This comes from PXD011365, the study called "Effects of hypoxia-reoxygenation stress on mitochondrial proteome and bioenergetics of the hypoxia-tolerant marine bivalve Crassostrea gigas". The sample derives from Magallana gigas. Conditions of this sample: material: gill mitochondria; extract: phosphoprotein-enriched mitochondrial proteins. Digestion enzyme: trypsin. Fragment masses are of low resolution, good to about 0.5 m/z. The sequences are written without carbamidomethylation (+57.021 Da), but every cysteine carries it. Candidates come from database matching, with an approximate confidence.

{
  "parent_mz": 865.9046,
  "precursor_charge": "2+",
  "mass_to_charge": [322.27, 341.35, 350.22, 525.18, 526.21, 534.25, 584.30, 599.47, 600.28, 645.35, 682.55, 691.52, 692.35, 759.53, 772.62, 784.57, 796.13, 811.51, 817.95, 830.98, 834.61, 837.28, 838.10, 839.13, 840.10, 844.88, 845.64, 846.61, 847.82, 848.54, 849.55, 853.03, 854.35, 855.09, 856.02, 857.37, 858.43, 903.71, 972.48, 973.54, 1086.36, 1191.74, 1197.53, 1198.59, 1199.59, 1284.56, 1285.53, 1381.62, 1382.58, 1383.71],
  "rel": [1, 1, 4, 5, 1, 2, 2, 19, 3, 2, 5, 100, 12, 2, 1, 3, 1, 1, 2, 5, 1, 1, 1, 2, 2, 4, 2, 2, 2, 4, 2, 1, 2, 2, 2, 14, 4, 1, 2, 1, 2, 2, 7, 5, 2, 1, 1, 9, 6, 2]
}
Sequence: YWPSPQDPDEVLER 99%
Formula: C78H111N19O26
Neutral mass: 1729.795 Da
Explained peaks:
- b2, 350.22
- y10 2+, 599.47
- y5, 645.35
- y12-H2O 2+, 682.55
- y12 2+, 691.52
- y13 2+, 784.57
- y12, 1381.62
- y12 iso1, 1382.58